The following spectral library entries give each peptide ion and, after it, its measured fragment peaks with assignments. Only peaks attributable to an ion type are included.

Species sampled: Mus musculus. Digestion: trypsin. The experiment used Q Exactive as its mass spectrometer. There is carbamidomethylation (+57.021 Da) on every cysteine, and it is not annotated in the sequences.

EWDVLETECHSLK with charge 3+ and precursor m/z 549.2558
(187.108,649) (internal-DV-CO);
(215.102,278) (internal-DV);
(215.139,341) (internal-LE-CO);
(243.133,243) (internal-LE);
(288.135,184) (a2);
(298.118,314) (b2-H2O);
(347.228,189) (y3);
(413.145,652) (b3-H2O);
(493.226,205) (y8-H2O++);
(502.232,174) (y8++);
(558.772,752) (y9++);
(644.318,640) (y5);
(773.360,314) (y6);
(874.408,1000) (y7);
(1003.449,323) (y8)
Posterior probability: 0.99

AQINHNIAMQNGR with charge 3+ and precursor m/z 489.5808
(183.077,139) (b2-NH3);
(200.103,155) (b2);
(252.109,171) (internal-NH);
(346.183,204) (y3);
(474.243,207) (y4);
(479.235,168) (internal-INHN);
(520.755,150) (y9++);
(605.282,936) (y5);
(676.317,1000) (y6);
(678.334,382) (b6);
(774.390,153) (b7-NH3);
(789.402,230) (y7);
(903.448,444) (y8)
Posterior probability: 0.99